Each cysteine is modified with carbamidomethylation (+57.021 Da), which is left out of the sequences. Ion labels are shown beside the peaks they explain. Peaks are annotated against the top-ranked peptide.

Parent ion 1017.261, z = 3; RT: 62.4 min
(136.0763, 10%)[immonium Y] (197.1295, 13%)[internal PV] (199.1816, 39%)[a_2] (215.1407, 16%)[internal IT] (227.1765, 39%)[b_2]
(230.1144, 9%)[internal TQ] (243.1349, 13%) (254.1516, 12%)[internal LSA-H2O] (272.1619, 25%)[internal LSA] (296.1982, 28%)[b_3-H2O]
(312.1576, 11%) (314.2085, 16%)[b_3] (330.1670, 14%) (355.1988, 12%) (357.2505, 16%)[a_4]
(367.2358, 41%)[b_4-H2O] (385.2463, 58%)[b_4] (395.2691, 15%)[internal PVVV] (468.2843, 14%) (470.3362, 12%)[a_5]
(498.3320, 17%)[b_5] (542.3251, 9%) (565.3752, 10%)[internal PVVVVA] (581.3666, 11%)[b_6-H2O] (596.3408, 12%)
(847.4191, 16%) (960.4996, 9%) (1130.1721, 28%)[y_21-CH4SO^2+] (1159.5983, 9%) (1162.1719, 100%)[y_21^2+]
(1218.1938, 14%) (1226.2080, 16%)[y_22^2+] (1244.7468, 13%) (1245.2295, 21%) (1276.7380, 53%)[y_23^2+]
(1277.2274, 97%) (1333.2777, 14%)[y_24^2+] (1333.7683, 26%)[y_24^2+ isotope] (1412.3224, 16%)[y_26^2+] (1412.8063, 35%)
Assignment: ILSAITQPVVVVAIVGLYRTGKSYLM[Oxidation]NK [0.60] / another sequence or form [0.40]
Neutral mass: 3048.761 Da

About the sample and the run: Sample origin: Homo sapiens. Frag. method: HCD.